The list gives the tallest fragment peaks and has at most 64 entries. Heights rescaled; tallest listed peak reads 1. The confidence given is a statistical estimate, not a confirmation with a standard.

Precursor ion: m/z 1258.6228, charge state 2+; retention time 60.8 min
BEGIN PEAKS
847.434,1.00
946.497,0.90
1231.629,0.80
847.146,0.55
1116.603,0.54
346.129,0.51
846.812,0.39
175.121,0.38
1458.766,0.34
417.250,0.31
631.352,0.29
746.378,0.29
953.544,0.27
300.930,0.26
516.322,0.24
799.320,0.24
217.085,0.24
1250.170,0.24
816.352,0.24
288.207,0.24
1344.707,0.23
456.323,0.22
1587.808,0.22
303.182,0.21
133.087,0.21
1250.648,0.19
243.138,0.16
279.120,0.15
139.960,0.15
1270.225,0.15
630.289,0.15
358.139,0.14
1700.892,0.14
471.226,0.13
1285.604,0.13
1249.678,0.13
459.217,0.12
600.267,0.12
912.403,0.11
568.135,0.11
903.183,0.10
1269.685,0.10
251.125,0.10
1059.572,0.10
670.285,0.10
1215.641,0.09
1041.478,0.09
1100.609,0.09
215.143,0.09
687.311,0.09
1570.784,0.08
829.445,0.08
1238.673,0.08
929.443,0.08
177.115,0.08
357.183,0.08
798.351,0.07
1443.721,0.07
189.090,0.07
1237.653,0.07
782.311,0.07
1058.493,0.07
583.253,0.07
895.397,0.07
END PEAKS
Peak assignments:
175.121 y1
288.207 y2
417.250 y3
516.322 y4
631.352 y5
746.378 y6
847.434 y7
946.497 y8
1059.572 y9
1116.603 y10
1231.629 y11
1344.707 y12
1458.766 y13
1587.808 y14
1700.892 y15
217.085 b2
346.129 b3
459.217 b4
687.311 b6
816.352 b7
929.443 b8
1285.604 b11
1570.784 y14-NH3
670.285 b6-NH3
799.320 b7-NH3
912.403 b8-NH3
189.090 a2
215.143 internal-EI-CO
243.138 internal-EI
357.183 internal-EIN
358.139 internal-NNE
471.226 internal-EINN
Putative IDs:
  SEEINNELENIDGIVTDDVEIR - almost certain, 99%
Modified residues: none; Calculated mass: 2515.1926 Da; Error: +15.3 ppm; Share of listed intensity explained: 64%; Bond coverage: 19 of 21; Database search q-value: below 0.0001; Order not shown by the fragments: S1-E2

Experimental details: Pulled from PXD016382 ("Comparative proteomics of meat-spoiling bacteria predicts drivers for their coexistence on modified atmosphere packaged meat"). Enzyme: trypsin. Spectra from Q Exactive HF-X, fragmentation method HCD.